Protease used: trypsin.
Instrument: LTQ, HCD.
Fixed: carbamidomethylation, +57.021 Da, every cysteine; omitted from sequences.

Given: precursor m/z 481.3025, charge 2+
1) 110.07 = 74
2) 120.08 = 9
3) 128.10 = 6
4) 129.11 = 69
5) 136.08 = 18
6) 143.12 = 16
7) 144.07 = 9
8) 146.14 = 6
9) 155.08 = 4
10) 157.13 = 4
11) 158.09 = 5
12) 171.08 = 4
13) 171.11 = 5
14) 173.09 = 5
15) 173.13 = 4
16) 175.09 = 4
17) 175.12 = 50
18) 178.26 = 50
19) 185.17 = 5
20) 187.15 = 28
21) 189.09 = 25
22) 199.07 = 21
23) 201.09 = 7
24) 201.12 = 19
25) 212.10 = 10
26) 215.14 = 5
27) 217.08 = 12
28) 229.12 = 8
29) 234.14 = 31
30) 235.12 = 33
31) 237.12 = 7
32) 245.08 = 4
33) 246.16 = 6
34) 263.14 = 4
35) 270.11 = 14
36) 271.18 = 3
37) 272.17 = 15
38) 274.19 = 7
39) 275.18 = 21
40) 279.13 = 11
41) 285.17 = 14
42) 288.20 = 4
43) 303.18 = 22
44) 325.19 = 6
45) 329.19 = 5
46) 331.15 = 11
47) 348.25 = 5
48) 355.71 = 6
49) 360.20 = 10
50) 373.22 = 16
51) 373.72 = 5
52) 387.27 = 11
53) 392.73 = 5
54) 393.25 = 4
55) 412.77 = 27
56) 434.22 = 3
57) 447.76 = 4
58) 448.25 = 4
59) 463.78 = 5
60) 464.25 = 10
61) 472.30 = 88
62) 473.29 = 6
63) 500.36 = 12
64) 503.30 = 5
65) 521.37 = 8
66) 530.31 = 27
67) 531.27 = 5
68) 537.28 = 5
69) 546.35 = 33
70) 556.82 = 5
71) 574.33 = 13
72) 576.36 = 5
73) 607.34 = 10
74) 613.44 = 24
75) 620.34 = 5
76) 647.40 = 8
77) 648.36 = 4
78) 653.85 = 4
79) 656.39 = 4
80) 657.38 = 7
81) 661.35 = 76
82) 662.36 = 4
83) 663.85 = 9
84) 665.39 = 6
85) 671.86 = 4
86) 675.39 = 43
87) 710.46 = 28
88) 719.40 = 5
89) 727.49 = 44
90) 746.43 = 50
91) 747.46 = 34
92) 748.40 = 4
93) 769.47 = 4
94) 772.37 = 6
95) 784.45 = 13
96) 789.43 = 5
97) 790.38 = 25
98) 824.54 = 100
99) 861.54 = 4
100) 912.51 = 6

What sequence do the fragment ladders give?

The neutral mass is 960.590 Da for the 2+ precursor at m/z 481.3025.

y ladder, read from the C-terminal end, beginning with water plus a proton (19.018):
y1 175.12: +156.10 = R
y2 288.20: +113.08 = L/I
y3 387.27: +99.07 = V
y4 500.36: +113.09 = L/I
y5 613.44: +113.08 = L/I
y6 727.49: +114.05 = N
y7 824.54: +97.05 = P
The last y ion falls 137.06 short of MH+, which corresponds to H

The spectrum matches HPNLLVLR, whose calculated mass is 960.587 Da. Telling L from I takes more than these masses.

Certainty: 99%
Matched peaks:
110.07  Imm-H
158.09  y1-NH3
175.12  y1
235.12  b2
271.18  y2-NH3
288.20  y2
325.19  int PNL
329.19  b6-NH3 2+
331.15  b3-H2O
387.27  y3
412.77  y7 2+
472.30  prec-H2O 2+
500.36  y4
613.44  y5
656.39  b6-H2O
657.38  b6-NH3
710.46  y6-NH3
727.49  y6
769.47  b7-H2O
824.54  y7